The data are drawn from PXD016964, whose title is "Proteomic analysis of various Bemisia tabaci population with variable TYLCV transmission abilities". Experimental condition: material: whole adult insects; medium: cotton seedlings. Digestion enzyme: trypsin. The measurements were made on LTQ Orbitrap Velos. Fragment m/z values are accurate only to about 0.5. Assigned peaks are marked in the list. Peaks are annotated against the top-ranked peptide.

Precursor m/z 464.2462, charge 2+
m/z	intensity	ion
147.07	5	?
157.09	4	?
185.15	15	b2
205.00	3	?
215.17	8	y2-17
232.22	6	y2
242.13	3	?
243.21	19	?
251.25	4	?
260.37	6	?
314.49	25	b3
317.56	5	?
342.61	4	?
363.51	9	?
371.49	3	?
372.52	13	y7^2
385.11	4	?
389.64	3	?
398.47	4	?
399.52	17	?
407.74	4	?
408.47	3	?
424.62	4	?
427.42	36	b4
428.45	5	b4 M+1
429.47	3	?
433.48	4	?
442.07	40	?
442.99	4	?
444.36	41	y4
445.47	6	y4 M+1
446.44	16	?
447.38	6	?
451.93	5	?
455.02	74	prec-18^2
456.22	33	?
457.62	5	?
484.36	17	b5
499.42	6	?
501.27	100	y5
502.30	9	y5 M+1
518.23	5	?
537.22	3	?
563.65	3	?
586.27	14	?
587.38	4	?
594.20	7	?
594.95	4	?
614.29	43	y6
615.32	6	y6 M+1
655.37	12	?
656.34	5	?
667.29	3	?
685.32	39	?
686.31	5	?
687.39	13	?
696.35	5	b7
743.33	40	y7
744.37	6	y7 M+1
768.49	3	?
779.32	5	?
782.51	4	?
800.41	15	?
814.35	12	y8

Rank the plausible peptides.
IAEIGPDGR
Posterior probability: 0.99
Other candidates: none in contention

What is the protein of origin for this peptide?
Pur-alpha (BEMITA_LOCUS5945, A0A9P0F0L1), residues 64 to 72.

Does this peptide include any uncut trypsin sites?
None.

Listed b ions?
b2, b3, b4, b5 and b7.